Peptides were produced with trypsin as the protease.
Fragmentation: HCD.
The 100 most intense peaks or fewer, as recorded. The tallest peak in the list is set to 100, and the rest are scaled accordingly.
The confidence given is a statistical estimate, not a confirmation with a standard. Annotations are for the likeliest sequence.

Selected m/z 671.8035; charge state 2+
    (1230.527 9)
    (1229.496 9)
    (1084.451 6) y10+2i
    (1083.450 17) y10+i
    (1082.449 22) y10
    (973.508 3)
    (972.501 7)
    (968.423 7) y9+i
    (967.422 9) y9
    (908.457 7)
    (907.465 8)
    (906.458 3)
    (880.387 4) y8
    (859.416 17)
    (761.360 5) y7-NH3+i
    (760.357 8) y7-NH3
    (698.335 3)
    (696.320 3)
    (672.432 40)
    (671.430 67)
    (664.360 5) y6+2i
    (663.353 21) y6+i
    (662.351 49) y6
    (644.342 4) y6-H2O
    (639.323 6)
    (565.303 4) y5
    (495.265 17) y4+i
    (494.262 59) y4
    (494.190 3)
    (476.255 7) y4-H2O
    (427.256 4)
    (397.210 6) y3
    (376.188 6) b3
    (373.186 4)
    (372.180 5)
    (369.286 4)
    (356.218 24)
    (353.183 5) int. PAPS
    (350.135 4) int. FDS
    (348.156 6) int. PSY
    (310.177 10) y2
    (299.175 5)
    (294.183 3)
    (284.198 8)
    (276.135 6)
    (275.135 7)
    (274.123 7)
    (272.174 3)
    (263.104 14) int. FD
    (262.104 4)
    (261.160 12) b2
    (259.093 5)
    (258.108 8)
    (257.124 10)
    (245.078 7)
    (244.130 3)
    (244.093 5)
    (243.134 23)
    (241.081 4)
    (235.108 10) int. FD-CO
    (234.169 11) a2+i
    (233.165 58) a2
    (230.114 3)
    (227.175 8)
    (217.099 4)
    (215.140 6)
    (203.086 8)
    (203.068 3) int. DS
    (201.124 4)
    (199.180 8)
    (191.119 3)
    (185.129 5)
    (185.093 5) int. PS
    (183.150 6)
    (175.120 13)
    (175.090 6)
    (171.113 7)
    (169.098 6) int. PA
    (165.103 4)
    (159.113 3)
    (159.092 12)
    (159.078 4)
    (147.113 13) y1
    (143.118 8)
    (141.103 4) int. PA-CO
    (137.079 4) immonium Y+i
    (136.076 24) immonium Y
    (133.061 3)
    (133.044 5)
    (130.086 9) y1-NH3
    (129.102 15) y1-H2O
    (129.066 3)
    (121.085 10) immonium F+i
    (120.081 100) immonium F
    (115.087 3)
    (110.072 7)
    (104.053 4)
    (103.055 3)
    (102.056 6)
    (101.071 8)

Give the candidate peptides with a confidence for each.
IFDSCDPAPSYK
Estimated confidence: 0.99

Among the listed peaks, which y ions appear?
y1, y2, y3, y4, y5, y6, y8, y9 and y10.

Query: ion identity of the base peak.
Assignment for m/z 120.081: immonium F, i.e. the immonium ion of phenylalanine.

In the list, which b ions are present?
b2 and b3.

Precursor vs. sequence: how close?
The mass error is +1.0 ppm, as the calculated m/z is 671.8028.